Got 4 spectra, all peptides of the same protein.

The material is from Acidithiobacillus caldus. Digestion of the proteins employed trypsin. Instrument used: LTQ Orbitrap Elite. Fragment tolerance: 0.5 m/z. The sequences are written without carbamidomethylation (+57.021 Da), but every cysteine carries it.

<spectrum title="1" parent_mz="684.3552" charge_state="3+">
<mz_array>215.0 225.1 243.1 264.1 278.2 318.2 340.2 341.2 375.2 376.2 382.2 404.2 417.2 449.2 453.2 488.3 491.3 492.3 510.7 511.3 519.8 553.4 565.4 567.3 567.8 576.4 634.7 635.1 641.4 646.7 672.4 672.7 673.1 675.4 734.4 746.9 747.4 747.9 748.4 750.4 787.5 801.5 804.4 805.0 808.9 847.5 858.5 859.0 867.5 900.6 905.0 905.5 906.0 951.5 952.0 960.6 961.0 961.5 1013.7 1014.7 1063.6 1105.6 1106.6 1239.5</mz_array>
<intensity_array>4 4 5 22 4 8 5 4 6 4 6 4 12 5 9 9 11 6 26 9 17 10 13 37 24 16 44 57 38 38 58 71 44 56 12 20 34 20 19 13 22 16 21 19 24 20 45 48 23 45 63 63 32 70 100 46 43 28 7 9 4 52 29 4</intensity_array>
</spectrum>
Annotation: y6 at 672.7 | y16++ at 905.0 | b17++ at 960.6 | b15-H2O++ at 858.5 | y8 at 900.6 | b10-H2O++ at 567.3 | b9-H2O++ at 510.7 | b14-H2O++ at 808.9 | b15++ at 867.5 | y7 at 787.5 | y13++ at 746.9 | y15++ at 847.5 | b9++ at 519.8 | b10++ at 576.4 | b7-NH3 at 750.4 | y4 at 417.2 | y3 at 318.2 | y9 at 1013.7 | b3-H2O at 340.2 | a2 at 215.0 | b2-H2O at 225.1
Best match: EIDSNAHRDILDRVVGEL
Confidence: 99%

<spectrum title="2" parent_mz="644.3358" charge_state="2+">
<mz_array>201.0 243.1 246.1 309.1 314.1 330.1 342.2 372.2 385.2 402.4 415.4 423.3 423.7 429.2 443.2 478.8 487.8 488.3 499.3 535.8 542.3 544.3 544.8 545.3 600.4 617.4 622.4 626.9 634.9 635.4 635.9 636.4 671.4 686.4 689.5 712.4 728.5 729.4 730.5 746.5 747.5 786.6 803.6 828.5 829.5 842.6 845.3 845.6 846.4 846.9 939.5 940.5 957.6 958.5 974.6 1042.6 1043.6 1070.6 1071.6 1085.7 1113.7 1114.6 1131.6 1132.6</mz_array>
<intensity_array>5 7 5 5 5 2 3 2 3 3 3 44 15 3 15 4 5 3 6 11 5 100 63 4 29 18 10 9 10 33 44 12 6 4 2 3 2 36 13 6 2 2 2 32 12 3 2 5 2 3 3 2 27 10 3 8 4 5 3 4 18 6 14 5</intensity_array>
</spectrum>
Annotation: y9++ at 544.3 | y7++ at 423.3 | y6-NH3 at 729.4 | parent-H2O++ at 635.4 | y7-NH3 at 828.5 | y8-NH3 at 957.6 | b10 at 1113.7 | y5 at 617.4 | b4 at 443.2 | y6-NH3 iso1 at 730.5 | y7-NH3 iso1 at 829.5 | y8-NH3 iso1 at 958.5 | b9 at 1042.6 | b10 iso1 at 1114.6 | y6 at 746.5 | y4-NH3 at 499.3 | b6 at 671.4 | b2 at 201.0 | y8++ at 487.8 | b5 at 542.3 | b3 at 314.1 | y2 at 246.1 | y9-NH3 at 1070.6 | y7 at 845.6 | b9 iso1 at 1043.6 | a10 at 1085.7 | y3-NH3 at 385.2 | y9-NH3 iso1 at 1071.6 | y8 at 974.6 | a4 at 415.4 | y3 at 402.4 | y6 iso1 at 747.5 | y6-H2O at 728.5
Best match: AEIEVETNRAR
Confidence: 99%

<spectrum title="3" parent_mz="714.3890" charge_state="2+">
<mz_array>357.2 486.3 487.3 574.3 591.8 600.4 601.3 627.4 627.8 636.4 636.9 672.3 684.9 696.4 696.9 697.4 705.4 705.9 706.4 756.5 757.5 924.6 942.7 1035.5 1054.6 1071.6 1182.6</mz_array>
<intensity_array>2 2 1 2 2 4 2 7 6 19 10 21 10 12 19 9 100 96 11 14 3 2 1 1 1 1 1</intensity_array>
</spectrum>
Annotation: parent-H2O++ at 705.4 | b6 at 672.3 | y7 at 756.5 | b12++ at 627.4 | y6 at 600.4 | y7 iso1 at 757.5 | y6 iso1 at 601.3 | b4 at 486.3
Best match: AREEADRIIAGAR
Confidence: 99%

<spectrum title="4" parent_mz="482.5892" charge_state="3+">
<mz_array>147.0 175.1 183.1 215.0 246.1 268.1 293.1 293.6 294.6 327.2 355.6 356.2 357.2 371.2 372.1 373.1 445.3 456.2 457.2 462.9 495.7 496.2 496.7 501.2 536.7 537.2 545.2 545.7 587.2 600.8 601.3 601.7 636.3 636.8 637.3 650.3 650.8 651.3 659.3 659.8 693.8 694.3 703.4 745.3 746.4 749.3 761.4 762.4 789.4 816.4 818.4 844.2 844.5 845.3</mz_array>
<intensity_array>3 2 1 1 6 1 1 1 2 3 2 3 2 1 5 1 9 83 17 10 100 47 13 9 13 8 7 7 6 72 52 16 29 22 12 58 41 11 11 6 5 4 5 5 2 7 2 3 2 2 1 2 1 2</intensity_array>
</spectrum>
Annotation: y8++ at 495.7 | b4 at 456.2 | b10++ at 600.8 | b11++ at 650.3 | y11-H2O++ at 636.3 | b4 iso1 at 457.2 | b9++ at 536.7 | y4 at 445.3 | b8++ at 501.2 | y2 at 246.1 | b5 at 587.2 | b6++ at 372.1 | y6 at 703.4 | b3 at 327.2 | y1 at 147.0 | y3-H2O at 356.2
Best match: RAVEMREEAQVK
Confidence: 99%

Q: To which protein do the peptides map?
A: ATP synthase subunit b (atpF, A0A1E7YIZ8).

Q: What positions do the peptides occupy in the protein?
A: RAVEMREEAQVK (85-96), AREEADRIIAGAR (97-109), AEIEVETNRAR (110-120), EIDSNAHRDILDRVVGEL (142-159).

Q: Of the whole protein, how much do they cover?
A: 54 of its 159 residues (34%).